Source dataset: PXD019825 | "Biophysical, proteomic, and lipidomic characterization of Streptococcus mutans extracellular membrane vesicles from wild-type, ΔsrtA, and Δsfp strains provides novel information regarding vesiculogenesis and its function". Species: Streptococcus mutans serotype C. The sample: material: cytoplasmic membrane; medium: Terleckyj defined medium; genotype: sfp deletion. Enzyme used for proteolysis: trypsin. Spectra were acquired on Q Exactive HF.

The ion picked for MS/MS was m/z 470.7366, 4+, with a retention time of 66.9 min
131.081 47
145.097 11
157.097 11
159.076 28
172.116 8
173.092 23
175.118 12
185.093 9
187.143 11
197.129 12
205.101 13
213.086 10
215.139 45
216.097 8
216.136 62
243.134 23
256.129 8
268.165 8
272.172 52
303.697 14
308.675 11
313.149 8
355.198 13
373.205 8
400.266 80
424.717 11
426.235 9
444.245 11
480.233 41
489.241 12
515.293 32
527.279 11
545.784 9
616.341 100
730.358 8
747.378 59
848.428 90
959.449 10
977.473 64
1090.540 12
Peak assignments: {"175.12": "y1 +R", "272.17": "y2 +P", "400.27": "y3 +K", "515.29": "y4 +D", "616.34": "y5 +T", "308.68": "y5++", "747.38": "y6 +M", "848.43": "y7 +T", "424.72": "y7++", "977.47": "y8 +E", "489.24": "y8++", "545.78": "y9++ +L", "159.08": "b2 +SA", "373.21": "b4 +IT", "444.25": "b5 +A", "730.36": "y6-NH3", "959.45": "y8-H2O", "480.23": "y8-H2O++", "355.20": "b4-H2O", "426.24": "b5-H2O", "527.28": "b6-H2O", "131.08": "a2", "145.10": "int(TA-CO)", "173.09": "int(TA)", "187.14": "int(IT-CO)", "197.13": "int(IT-H2O)", "215.14": "int(IT)", "216.10": "int(TN)", "243.13": "int(LE)"}
First choice: SAITATNMLETMTDKPR
Assignment confidence: 99%
Other possibilities: none
Elemental formula: C77H134N22O28S2
Precursor mass error: -0.3 ppm
Intensity explained: 84%
Cleavages seen: 12 of 16
Source protein: Pyruvate kinase (pyk, A0AAX1K3G1)
Residues: 301-317
Residues the ladder does not order: S1-A2, I3-T4, T6-M8